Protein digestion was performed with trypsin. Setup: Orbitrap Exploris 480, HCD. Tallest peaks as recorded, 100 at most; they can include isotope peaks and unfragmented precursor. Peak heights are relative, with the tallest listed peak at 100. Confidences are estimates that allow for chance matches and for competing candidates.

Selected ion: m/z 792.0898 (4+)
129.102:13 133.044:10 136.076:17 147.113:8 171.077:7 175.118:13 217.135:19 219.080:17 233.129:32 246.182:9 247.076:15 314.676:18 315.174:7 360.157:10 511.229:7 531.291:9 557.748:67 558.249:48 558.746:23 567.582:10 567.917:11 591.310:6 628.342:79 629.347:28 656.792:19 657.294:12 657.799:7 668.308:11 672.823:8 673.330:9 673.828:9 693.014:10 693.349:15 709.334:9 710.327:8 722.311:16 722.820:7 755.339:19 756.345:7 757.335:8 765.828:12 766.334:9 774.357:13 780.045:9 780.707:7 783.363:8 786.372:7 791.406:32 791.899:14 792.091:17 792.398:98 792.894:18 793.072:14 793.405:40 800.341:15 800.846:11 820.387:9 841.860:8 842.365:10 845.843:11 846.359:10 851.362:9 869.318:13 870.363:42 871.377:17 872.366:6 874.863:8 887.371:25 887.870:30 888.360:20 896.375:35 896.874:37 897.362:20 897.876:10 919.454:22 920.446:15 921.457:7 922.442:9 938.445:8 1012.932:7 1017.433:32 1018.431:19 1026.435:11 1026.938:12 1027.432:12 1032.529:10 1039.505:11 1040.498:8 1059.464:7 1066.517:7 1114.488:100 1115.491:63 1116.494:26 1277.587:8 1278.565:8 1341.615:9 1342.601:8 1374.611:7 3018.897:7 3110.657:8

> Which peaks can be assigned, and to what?
* 147.113 = y1
* 246.182 = y2
* 668.308 = y5
* 755.339 = y6
* 870.363 = y7
* 1017.433 = y8
* 1114.488 = y9
* 557.748 = y9 2+
* 1374.611 = y11
* 247.076 = b2
* 656.792 = b11 2+
* 722.311 = b12 2+
* 765.828 = b13 2+
* 845.843 = b14 2+
* 896.375 = b15 2+
* 1026.435 = b17 2+
* 129.102 = y1-H2O
* 887.371 = b15-H2O 2+
* 887.870 = b15-NH3 2+
* 219.080 = a2
* 792.091 = precursor 4+
* 360.157 = internal PFD
* 133.044 = C(cam) immonium
* 136.076 = Y immonium
* 558.249 = y9 2+ 13C
* 558.746 = y9 2+ 13C2
* 657.294 = b11 2+ 13C
* 657.799 = b11 2+ 13C2
* 756.345 = y6 13C
* 766.334 = b13 2+ 13C
* 896.874 = b15 2+ 13C
* 1018.431 = y8 13C
* 1026.938 = b17 2+ 13C
* 1027.432 = b17 2+ 13C2
* 1115.491 = y9 13C
* 1116.494 = y9 13C2

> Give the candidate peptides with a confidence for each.
DMEDNKPKPEQMSC[+57.0215]TPYPFDSFC[+57.0215]DVK, almost certain, 99%
Probable second peptide in the scan: KDLYANNVLSGGTTM[+15.9949]YPGIADR, charge 3, m/z 791.40; its peaks: y1 175.118, y5 531.291, b5 591.310, y6 628.342, y7 791.406, y8 938.445, y13 1341.615